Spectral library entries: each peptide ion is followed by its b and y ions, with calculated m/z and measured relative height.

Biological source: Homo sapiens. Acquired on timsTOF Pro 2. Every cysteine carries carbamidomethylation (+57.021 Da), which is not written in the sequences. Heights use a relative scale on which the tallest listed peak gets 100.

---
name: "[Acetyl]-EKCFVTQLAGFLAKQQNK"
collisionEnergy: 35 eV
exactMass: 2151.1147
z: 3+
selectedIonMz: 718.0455
x: [323.188, 415.248, 468.218, 517.273, 524.760, 588.790, 645.368, 662.324, 716.405, 718.866, 754.384, 829.489, 926.991, 1003.512, 1119.550, 1323.640]
RelativeIntensity: [87, 63, 75, 63, 77, 90, 100, 64, 61, 95, 85, 74, 83, 61, 41, 47]
label: ["y5²⁺", "y7²⁺", "b7²⁺", "y4", "b8²⁺", "b10²⁺", "y5", "b11²⁺", "y6", "b12²⁺", "b13²⁺", "y7", "y16²⁺", "b17²⁺", "b9", "b11"]

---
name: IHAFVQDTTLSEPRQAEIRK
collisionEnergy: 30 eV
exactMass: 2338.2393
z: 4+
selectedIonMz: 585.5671
x: [322.187, 348.695, 406.208, 416.298, 469.256, 499.299, 563.820, 568.324, 607.336, 663.878, 696.383, 714.402, 744.436, 764.926, 811.410, 822.439]
RelativeIntensity: [26, 36, 51, 20, 52, 29, 47, 57, 100, 80, 30, 93, 24, 33, 36, 66]
label: ["b3", "b6²⁺", "b7²⁺", "y3", "b4", "y8²⁺", "y9²⁺", "b5", "y10²⁺", "y11²⁺", "b6", "y12²⁺", "y6", "y13²⁺", "b7", "y14²⁺"]

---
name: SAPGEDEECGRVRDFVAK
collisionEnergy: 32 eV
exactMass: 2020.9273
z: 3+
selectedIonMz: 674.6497
x: [524.307, 733.364, 779.831, 790.878, 855.399, 883.910, 902.900, 932.436, 938.418, 967.955]
RelativeIntensity: [28, 72, 49, 85, 67, 77, 73, 100, 48, 55]
label: ["y9²⁺", "y12²⁺", "b14²⁺", "y13²⁺", "y14²⁺", "y15²⁺", "b16²⁺", "y16²⁺", "b17²⁺", "y17²⁺"]

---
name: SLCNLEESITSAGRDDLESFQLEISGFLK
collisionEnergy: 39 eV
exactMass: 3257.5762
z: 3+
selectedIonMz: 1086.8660
x: [260.197, 361.154, 407.265, 464.287, 475.197, 517.798, 551.319, 588.281, 634.848, 664.403, 699.369, 717.324, 759.865, 793.445, 846.366, 870.938, 874.891, 906.529, 931.433, 933.398, 977.499, 995.955, 1034.588, 1046.482, 1056.534, 1107.058, 1113.005, 1147.530, 1163.600, 1177.034, 1181.656, 1207.116, 1233.576, 1234.562, 1268.688, 1271.637, 1298.098, 1305.599, 1336.158, 1392.701, 1397.731, 1398.156, 1449.722, 1510.815, 1529.737, 1556.743]
RelativeIntensity: [63, 27, 52, 82, 40, 55, 85, 60, 77, 41, 71, 37, 33, 49, 37, 43, 48, 37, 44, 31, 66, 56, 37, 26, 41, 63, 67, 15, 62, 55, 61, 100, 63, 38, 49, 63, 51, 49, 57, 15, 38, 5, 48, 17, 42, 60]
label: ["y2", "b3", "y3", "y4", "b4", "y9²⁺", "y5", "b5", "y11²⁺", "y6", "y12²⁺", "b6", "b14²⁺", "y7", "b7", "y15²⁺", "b16²⁺", "y8", "b17²⁺", "b8", "y17²⁺", "b18²⁺", "y9", "b9", "y19²⁺", "y20²⁺", "b20²⁺", "b10", "y21²⁺", "b21²⁺", "y10", "y22²⁺", "b22²⁺", "b11", "y11", "y23²⁺", "b23²⁺", "b12", "y24²⁺", "y25²⁺", "y12", "b25²⁺", "y26²⁺", "y13", "y27²⁺", "b28²⁺"]

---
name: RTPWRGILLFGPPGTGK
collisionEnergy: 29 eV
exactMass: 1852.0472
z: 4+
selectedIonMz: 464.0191
x: [305.182, 349.198, 362.203, 434.251, 459.256, 490.793, 547.335, 556.309, 613.330, 649.380, 980.579]
RelativeIntensity: [100, 72, 93, 18, 88, 64, 94, 47, 78, 69, 48]
label: ["y3", "b5²⁺", "y4", "b7²⁺", "y5", "b8²⁺", "b9²⁺", "y6", "y7", "b11²⁺", "b8"]